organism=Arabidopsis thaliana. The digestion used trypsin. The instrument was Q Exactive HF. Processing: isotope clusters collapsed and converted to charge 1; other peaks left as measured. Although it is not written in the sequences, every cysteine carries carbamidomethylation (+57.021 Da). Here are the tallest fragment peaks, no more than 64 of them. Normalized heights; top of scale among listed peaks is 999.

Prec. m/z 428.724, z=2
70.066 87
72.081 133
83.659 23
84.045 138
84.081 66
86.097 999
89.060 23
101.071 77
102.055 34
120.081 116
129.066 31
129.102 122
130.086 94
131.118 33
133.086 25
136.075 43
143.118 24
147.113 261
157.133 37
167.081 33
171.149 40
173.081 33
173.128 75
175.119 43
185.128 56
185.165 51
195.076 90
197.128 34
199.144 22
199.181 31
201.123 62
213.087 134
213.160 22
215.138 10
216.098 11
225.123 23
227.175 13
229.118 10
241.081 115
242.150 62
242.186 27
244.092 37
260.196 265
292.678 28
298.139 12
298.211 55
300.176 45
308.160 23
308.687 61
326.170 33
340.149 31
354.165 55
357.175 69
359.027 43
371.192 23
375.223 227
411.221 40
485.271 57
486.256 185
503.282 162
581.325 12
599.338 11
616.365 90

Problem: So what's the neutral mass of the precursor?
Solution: The m/z less the proton mass (1.00728), all multiplied by 2, is 855.433 Da.

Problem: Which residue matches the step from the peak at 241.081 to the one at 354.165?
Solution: A residue mass of 113.084, that of leucine or isoleucine (L/I), matches the observed gap of 113.084.

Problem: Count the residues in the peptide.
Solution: Residues: 7.

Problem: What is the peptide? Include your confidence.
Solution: [Gln->pyro-Glu]-QELQDLK (confident, 98%)

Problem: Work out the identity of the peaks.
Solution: a1 (84.045) | imm K-NH3 (84.081) | imm L/I (86.097) | imm Q (101.071) | imm E (102.055) | y1-H2O (129.102) | y1-NH3 (130.086) | y1 (147.113) | int DL-CO (201.123) | a2 (213.087) | int QD-CO (216.098) | int DL (229.118) | b2 (241.081) | int LQ (242.150) | y2-H2O (242.186) | int QD (244.092) | y2 (260.196) | y5-NH3²⁺ (300.176) | y5²⁺ (308.687) | a3 (326.170) | b3 (354.165) | int LQD (357.175) | int ELQ (371.192) | y3 (375.223) | y4-H2O (485.271) | y4-NH3 (486.256) | y4 (503.282) | y5-NH3 (599.338) | y5 (616.365)

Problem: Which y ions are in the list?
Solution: y1, y2, y3, y4 and y5.

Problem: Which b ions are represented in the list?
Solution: b2 and b3.

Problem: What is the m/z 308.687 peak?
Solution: The peak at m/z 308.687 comes from y5²⁺, that is, the last 5 residues (LQDLK), charge 2+.